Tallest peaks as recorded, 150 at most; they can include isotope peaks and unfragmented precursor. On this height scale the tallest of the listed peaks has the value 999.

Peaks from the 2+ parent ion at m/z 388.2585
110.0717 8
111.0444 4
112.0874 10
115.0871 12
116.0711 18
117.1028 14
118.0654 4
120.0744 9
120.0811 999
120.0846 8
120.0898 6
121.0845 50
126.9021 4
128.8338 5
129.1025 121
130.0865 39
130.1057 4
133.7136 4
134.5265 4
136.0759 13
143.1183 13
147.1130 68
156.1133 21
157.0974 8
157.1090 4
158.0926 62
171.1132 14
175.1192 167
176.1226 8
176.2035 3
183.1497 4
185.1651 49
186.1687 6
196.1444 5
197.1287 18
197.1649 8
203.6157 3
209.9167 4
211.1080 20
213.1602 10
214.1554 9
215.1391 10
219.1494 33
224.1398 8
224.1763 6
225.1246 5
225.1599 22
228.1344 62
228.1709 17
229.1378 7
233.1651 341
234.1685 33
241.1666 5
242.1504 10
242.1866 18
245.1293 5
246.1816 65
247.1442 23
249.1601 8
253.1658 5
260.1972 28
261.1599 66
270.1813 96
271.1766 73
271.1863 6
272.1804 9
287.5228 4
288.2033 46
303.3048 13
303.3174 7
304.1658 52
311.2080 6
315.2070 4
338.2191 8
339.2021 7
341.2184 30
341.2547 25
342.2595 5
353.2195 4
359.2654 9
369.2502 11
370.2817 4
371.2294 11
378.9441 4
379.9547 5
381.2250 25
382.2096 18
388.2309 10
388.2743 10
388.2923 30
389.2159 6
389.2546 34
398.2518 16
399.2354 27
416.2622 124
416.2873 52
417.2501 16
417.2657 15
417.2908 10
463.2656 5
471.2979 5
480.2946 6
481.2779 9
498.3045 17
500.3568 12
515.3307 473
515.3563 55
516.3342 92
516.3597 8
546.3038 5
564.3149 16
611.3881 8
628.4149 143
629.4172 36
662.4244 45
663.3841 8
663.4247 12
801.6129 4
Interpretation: IFVGLVK (confident, 99%)
Modified residues: none
Theoretical neutral mass: 774.5004 Da
Error: +2.7 ppm
Intensity explained: 55%
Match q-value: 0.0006
Protein: Cytoplasmic dynein 2 heavy chain 1 (Dync2h1, Q45VK7)
Organism: Mus musculus
Precursor neutral mass: 774.502 Da
Order not shown by the fragments: none
Assignments: 120.08: F immonium; 233.17: a2; 129.10: y1-H2O; 270.18: internal VGL; 147.11: y1; 261.16: b2; 246.18: y2; 515.36: y5; 416.29: y4; 304.17: internal FVG; 121.08: F immonium 13C; 185.17: internal LV-CO; 662.42: y6; 130.09: y1-NH3; 389.25: a4; 234.17: a2 13C; 219.15: internal FV-CO; 399.24: b4-H2O; 341.25: y3-H2O; 247.14: internal FV; 228.17: y2-H2O; 417.25: b4; 171.11: internal GL; 143.12: internal GL-CO; 663.42: y6 13C; 369.25: internal VGLV; 417.29: y4 13C; 213.16: internal LV; 359.27: y3; 611.39: b6-H2O; 516.36: y5 13C; 157.10: internal VG; 186.17: internal LV-CO 13C; 271.19: internal VGL 13C; 342.26: y3-H2O 13C; 130.11: y1-H2O 13C

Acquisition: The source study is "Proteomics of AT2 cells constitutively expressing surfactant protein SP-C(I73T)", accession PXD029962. Sample from Mus musculus. Sample conditions: strain: C57BL/6J; material: isolated lung alveolar type 2 cells; genotype: Sftpc I73T knock-in (I73T/CreERT). Protease: trypsin. MS instrument: Q Exactive HF | fragmentation: HCD.